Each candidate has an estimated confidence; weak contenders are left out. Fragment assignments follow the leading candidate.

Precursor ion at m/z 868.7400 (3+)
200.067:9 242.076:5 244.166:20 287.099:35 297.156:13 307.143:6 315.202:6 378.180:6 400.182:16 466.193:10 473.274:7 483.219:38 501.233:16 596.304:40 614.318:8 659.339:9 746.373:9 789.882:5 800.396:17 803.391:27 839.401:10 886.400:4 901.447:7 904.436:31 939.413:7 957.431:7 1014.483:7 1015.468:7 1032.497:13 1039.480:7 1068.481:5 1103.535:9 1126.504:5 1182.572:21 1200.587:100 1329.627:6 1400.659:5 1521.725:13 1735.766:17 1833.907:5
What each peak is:
* 1200.587 = y13+
* 596.304 = b5-H2O+
* 483.219 = b4-H2O+
* 287.099 = b2+
* 904.436 = y10+
* 803.391 = y9+
* 1182.572 = y13-H2O+
* 244.166 = y2+
* 800.396 = b6+
* 400.182 = b3+
* 501.233 = b4+
* 297.156 = int PAQ
* 1032.497 = y11+
* 659.339 = y7+
* 746.373 = y8+
* 1103.535 = y12+
* 614.318 = b5+
* 1014.483 = y11-H2O+
* 901.447 = b7+
* 473.274 = y5+
* 1015.468 = y11-NH3+
* 315.202 = y3+
* 1329.627 = y14+
* 1400.659 = y15+
Proposed peptide: [+57.0215]-DNLTLWTSSEAEPAQTGSGESAAPK
Certainty: 75%
Measured neutral mass: 2603.198 Da

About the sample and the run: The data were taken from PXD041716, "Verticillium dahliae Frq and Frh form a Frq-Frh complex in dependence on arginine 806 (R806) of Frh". Sample organism: Verticillium dahliae JR2. Recorded for this sample: strain: JR2; material: mycelium; medium: simulated xylem medium; time: 2 days; extract: GFP pull-down eluate. Proteins were digested with trypsin. The measurements were made on Q Exactive HF. Multiply charged fragments may be listed at their singly charged m/z, since the data were charge-deconvoluted.